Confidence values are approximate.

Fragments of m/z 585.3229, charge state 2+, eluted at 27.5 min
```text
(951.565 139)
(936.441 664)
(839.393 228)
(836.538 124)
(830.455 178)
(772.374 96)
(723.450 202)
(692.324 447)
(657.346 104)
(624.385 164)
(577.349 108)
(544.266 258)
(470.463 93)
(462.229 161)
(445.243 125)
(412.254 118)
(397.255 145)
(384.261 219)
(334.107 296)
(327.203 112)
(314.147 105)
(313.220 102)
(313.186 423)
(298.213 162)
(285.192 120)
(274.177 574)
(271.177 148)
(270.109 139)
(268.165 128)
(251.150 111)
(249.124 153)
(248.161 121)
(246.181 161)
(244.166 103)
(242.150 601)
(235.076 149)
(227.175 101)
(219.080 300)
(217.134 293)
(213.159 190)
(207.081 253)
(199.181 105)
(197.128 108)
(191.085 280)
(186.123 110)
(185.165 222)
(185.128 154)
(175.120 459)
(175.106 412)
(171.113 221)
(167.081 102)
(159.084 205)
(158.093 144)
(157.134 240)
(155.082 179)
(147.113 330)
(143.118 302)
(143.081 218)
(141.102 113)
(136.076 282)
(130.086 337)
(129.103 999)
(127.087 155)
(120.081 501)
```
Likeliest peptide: M(+15.99)ADIVVQHIK
Conf.: confident
Next best: none found
PTMs: oxidation on M1 | Explained intensity: 25% | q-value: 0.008 | Observed mass: 1168.631 Da | Order not shown by the fragments: M1-A2, V6-Q7, H8-I9
Peak labels:
```text
(951.565 139) "y8"
(936.441 664) "none"
(839.393 228) "none"
(836.538 124) "y7"
(830.455 178) "none"
(772.374 96) "none"
(723.450 202) "y6"
(692.324 447) "none"
(657.346 104) "none"
(624.385 164) "y5"
(577.349 108) "none"
(544.266 258) "none"
(470.463 93) "none"
(462.229 161) "none"
(445.243 125) "none"
(412.254 118) "none"
(397.255 145) "y3"
(384.261 219) "none"
(334.107 296) "b3"
(327.203 112) "none"
(314.147 105) "none"
(313.220 102) "none"
(313.186 423) "none"
(298.213 162) "none"
(285.192 120) "none"
(274.177 574) "none"
(271.177 148) "none"
(270.109 139) "b3-CH4SO"
(268.165 128) "none"
(251.150 111) "none"
(249.124 153) "none"
(248.161 121) "none"
(246.181 161) "none"
(244.166 103) "none"
(242.150 601) "none"
(235.076 149) "none"
(227.175 101) "none"
(219.080 300) "b2"
(217.134 293) "none"
(213.159 190) "none"
(207.081 253) "none"
(199.181 105) "none"
(197.128 108) "none"
(191.085 280) "a2"
(186.123 110) "none"
(185.165 222) "none"
(185.128 154) "none"
(175.120 459) "none"
(175.106 412) "none"
(171.113 221) "none"
(167.081 102) "none"
(159.084 205) "none"
(158.093 144) "none"
(157.134 240) "none"
(155.082 179) "b2-CH4SO"
(147.113 330) "y1"
(143.118 302) "none"
(143.081 218) "none"
(141.102 113) "none"
(136.076 282) "none"
(130.086 337) "y1-NH3"
(129.103 999) "y1-H2O"
(127.087 155) "none"
(120.081 501) "none"
```

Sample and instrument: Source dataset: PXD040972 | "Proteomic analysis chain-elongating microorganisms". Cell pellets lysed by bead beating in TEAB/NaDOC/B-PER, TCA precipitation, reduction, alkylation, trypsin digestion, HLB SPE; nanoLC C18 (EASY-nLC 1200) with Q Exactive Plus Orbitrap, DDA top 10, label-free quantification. Peptides were generated by digestion with trypsin. Precursors were fragmented using HCD.